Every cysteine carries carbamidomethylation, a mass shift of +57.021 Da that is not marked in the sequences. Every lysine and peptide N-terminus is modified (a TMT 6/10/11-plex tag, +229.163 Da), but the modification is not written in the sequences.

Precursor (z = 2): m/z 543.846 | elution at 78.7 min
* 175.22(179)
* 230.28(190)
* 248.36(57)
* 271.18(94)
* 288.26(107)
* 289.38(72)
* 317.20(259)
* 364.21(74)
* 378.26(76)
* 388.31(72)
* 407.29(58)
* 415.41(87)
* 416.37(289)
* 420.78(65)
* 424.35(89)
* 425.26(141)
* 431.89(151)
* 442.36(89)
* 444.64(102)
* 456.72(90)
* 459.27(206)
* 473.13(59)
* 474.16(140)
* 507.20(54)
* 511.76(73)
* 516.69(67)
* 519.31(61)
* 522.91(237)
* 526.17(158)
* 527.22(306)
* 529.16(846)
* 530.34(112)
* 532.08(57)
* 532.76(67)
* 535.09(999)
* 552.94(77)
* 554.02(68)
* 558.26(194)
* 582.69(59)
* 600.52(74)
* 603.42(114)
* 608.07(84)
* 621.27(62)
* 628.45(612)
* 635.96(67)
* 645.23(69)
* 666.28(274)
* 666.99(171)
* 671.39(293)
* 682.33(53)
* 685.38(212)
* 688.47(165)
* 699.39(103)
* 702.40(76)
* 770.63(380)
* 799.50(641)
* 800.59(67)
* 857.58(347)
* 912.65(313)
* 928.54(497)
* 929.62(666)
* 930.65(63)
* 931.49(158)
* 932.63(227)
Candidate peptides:
- SVLVGNLR: 0.99
Formula: C45[13C]4H88N13[15N]O13
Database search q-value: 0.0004
From protein: Ion-transporting P-type ATPase (PAPYR_2775, A0ABQ8UP26)
Position in protein: 1153-1160
Organism: Paratrimastix pyriformis
Order not shown by the fragments: none
Fragment matches: 175.22 = y1, 230.28 = y4(2+), 271.18 = y2-NH3, 288.26 = y2, 317.20 = b1, 388.31 = a2, 416.37 = b2, 459.27 = y4, 529.16 = b3, 530.34 = b3 isotope, 535.09 = p-H2O(2+), 558.26 = y5, 600.52 = a4, 628.45 = b4, 671.39 = y6, 685.38 = b5, 770.63 = y7, 799.50 = b6, 800.59 = b6 isotope, 912.65 = b7

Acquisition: The sample was taken from Paratrimastix pyriformis. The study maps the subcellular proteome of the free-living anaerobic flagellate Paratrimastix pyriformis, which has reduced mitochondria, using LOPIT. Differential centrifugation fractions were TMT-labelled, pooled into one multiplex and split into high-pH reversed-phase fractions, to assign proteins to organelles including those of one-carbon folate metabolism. Digestion: trypsin. MS/MS on Orbitrap Fusion, fragmentation by CID. Low-resolution MS/MS; allow 0.5 m/z on fragment masses.